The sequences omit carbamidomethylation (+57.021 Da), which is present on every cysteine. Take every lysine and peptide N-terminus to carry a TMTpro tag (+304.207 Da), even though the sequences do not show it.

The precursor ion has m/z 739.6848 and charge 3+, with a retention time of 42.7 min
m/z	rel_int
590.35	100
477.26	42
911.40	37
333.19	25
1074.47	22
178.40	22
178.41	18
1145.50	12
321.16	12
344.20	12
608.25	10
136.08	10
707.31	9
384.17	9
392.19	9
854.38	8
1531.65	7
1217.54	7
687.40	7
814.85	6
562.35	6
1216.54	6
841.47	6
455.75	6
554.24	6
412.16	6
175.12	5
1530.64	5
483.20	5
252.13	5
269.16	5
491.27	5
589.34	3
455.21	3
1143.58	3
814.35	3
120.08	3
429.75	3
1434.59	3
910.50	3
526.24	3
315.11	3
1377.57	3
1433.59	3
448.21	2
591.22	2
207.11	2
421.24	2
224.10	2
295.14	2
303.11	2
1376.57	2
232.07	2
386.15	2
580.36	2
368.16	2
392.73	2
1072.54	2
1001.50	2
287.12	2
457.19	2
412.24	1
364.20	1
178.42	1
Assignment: GDIPPGCAAYGFVCDGTR (very strong)
Modified residues: only the fixed ones; Molecular formula: C89[13C]7H146N24[15N]2O30S2; Precursor mass error: +0.5 ppm; Share of listed intensity explained: 74%; Bond coverage: 15 of 17; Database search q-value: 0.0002; Taxon: Homo sapiens; Neutral mass: 2216.033 Da; Order taken from the database: G1-D2, G16-T17
Marked peaks: 120.08 F immonium, 136.08 Y immonium, 175.12 y1, 232.07 internal CA, 252.13 internal PPG, 303.11 internal CAA, 315.11 internal PGC, 333.19 y3, 368.16 internal YGF, 386.15 internal PGCA, 412.16 internal PPGC, 448.21 y4, 457.19 internal PGCAA, 477.26 b2, 483.20 internal PPGCA, 554.24 internal PPGCAA, 562.35 a3, 590.35 b3, 591.22 y5-NH3, 608.25 y5, 687.40 b4, 707.31 y6, 814.35 y15 2+, 841.47 b6, 854.38 y7, 911.40 y8, 1001.50 b7, 1072.54 b8, 1074.47 y9, 1143.58 b9, 1145.50 y10, 1216.54 y11, 1217.54 y11 iso1, 1376.57 y12, 1377.57 y12 iso1, 1433.59 y13, 1434.59 y13 iso1, 1530.64 y14, 1531.65 y14 iso1

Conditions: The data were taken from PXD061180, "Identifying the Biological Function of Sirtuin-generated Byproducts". Sample organism: Homo sapiens. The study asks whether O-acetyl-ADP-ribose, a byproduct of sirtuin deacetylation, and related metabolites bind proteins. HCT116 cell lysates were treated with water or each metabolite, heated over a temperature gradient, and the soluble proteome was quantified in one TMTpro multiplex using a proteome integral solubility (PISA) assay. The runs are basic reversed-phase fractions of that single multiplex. Experimental condition: strain: HCT116; material: cell lysate; extract: soluble fraction after 48-58 °C heat gradient; multiplexed treatments: water control, O-acetyl-ADP-ribose, ADP-ribose, nicotinamide, NAD, AMP (1 mM each). Proteins were digested with trypsin. The mass spectrometer used was Orbitrap Fusion Lumos, with HCD as the fragmentation method.